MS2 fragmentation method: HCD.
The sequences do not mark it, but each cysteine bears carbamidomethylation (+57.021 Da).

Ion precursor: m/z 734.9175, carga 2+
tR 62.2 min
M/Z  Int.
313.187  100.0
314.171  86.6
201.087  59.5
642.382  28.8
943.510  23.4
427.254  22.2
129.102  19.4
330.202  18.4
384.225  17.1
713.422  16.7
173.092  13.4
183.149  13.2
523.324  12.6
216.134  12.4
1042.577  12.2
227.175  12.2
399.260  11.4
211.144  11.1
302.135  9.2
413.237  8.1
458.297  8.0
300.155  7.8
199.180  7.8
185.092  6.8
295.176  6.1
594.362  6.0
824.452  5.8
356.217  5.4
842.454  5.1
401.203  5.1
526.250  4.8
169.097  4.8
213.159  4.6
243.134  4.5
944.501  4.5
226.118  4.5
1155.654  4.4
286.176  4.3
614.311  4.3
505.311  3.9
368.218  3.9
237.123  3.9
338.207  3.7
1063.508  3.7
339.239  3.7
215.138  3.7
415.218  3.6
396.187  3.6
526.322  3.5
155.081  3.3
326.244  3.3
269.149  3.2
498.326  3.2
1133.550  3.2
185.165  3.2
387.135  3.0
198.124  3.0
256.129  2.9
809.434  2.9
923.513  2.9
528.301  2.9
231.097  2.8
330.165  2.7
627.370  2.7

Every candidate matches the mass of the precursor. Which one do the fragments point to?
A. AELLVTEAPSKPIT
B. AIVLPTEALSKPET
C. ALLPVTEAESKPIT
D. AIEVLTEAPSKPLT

Best fit: A
Matching b and y ions: 13 for A, 0 for B, 2 for C and 11 for D.

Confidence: 0.99
Annotation: 169.097 [internal-AP], 173.092 [a2], 183.149 [internal-PI-CO], 185.092 [internal-PS], 185.165 [internal-LV-CO], 198.124 [internal-SK-H2O], 199.180 [internal-LL-CO], 201.087 [b2], 211.144 [internal-PI], 213.159 [internal-LV], 215.138 [y2-H2O], 216.134 [internal-SK], 227.175 [internal-LL], 231.097 [internal-TE], 243.134 [internal-EL], 256.129 [internal-APS], 286.176 [a3], 295.176 [internal-PSK-H2O], 302.135 [internal-TEA], 313.187 [internal-PSK], 314.171 [b3], 326.244 [internal-LLV], 330.165 [internal-VTE], 330.202 [y3], 338.207 [internal-ELL-H2O], 339.239 [internal-KPI], 356.217 [internal-ELL], 384.225 [internal-APSK], 399.260 [a4], 401.203 [internal-VTEA], 427.254 [b4], 458.297 [y4], 498.326 [a5], 523.324 [internal-PSKPI], 526.322 [b5], 528.301 [y5-NH3], 627.370 [b6], 642.382 [y6], 713.422 [y7], 809.434 [b8-H2O], 824.452 [y8-H2O], 842.454 [y8], 943.510 [y9], 1042.577 [y10], 1155.654 [y11]